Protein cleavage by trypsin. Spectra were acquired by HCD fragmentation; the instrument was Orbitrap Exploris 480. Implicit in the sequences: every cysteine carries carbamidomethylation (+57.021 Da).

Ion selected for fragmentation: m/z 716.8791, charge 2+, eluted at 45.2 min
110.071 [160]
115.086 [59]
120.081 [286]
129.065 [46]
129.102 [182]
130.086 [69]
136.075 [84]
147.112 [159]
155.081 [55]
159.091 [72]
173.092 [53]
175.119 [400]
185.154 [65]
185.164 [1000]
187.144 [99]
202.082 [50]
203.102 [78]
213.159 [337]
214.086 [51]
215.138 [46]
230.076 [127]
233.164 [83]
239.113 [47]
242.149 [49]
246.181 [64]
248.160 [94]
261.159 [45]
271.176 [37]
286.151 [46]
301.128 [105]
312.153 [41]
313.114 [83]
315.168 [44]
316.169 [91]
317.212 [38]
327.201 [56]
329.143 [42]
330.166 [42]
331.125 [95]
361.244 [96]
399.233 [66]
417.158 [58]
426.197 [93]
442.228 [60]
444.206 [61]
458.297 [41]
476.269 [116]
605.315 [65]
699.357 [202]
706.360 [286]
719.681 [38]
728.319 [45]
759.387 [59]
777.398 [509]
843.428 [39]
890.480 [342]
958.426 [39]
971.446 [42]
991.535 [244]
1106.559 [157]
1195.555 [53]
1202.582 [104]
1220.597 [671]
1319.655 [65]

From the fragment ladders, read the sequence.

Since the precursor at m/z 716.8791 has charge 2+, its neutral mass is 1431.744 Da.

In the y series, reading runs from the C-terminus and begins at water plus a proton (19.018):
y1 147.112: +128.094 = K
y2 248.160: +101.048 = T
y3 361.244: +113.084 = L/I
y4 476.269: +115.025 = D
y5 605.315: +129.046 = E
y6 706.360: +101.045 = T
y7 777.398: +71.038 = A
y8 890.480: +113.082 = L/I
y9 991.535: +101.055 = T
y10 1106.559: +115.024 = D
y11 1220.597: +114.038 = N
y12 1319.655: +99.058 = V
Subtracting the last y ion from MH+: 113.10 = L/I

b series, reading in from the N-terminus, initial value a proton (1.007):
b2 213.159: +212.152 = a gap, perhaps L/I + V
b3 327.201: +114.042 = N
b4 442.228: +115.027 = D

The matching peptide is LVNDTLATEDLTK; 1431.746 Da is its calculated mass. Note that the steps do not separate L from I.

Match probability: 99%
Peak annotations:
  185.164 a2
  1220.597 y11
  777.398 y7
  890.480 y8
  213.159 b2
  706.360 y6
  991.535 y9
  129.102 y1-H2O
  147.112 y1
  1106.559 y10
  230.076 int(ND)
  476.269 y4
  1202.582 y11-H2O
  187.144 int(TL-CO)
  361.244 y3
  331.125 int(NDT)
  248.160 y2
  313.114 int(NDT-H2O)
  130.086 y1-NH3
  1319.655 y12
  605.315 y5
  444.206 int(NDTL)
  442.228 b4
  759.387 y7-H2O
  417.158 int(ATED)
  327.201 b3
  155.081 int(AT-H2O)
  173.092 int(AT)
  202.082 int(ND-CO)
  215.138 int(TL)
  329.143 int(VND)
  330.166 int(DTL)
  312.153 int(DTL-H2O)